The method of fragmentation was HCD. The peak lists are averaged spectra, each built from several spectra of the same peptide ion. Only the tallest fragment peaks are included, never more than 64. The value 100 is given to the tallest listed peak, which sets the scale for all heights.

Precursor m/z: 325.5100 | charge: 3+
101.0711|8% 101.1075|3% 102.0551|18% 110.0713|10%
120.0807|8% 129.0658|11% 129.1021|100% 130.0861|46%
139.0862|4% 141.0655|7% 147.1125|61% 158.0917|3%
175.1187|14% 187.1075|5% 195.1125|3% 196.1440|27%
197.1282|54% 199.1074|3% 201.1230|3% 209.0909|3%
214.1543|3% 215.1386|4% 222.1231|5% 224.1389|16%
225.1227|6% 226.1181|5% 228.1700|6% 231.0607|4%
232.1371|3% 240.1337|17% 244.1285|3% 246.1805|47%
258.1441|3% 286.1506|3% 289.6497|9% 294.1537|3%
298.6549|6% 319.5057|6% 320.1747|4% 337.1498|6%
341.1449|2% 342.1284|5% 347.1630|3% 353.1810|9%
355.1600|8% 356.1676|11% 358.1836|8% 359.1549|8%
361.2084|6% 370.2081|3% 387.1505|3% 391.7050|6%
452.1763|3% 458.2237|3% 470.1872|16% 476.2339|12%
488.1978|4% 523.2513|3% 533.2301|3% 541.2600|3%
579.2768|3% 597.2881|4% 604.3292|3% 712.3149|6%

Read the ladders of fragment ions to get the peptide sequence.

Precursor m/z = 325.5100, charge = 3+, neutral mass = 973.508 Da.

The y series goes from the C-terminus, and its starting value is water plus a proton (19.018):
y1 147.1125: +128.0947 = K
y2 246.1805: +99.0680 = V
y3 361.2084: +115.0279 = D
y4 476.2339: +115.0255 = D
y5 604.3292: +128.0953 = K
MH+ - last y ion: 370.19 = an unassigned stretch

Partial sequence: [370.19 Da]KDDVK.

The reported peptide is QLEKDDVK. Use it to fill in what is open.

370.19 Da is QLE, whose residues add up to 370.185.
Whole peptide: calculated 973.508 Da, measured 973.508.

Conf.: 0.99
Fragment matches: 101.0711 a1, 101.1075 Imm-K, 102.0551 Imm-E, 129.1021 y1-H2O, 130.0861 y1-NH3, 147.1125 y1, 214.1543 a2, 224.1389 b2-H2O, 225.1227 b2-NH3, 228.1700 y2-H2O, 246.1805 y2, 294.1537 y5-NH3^2, 298.6549 b5-H2O^2, 319.5057 prec-H2O^3, 353.1810 b3-H2O, 356.1676 b6-H2O^2, 358.1836 y6-H2O^2, 359.1549 internal KDD, 361.2084 y3, 458.2237 y4-H2O, 476.2339 y4, 488.1978 internal EKDD, 597.2881 b5-NH3, 604.3292 y5, 712.3149 b6-NH3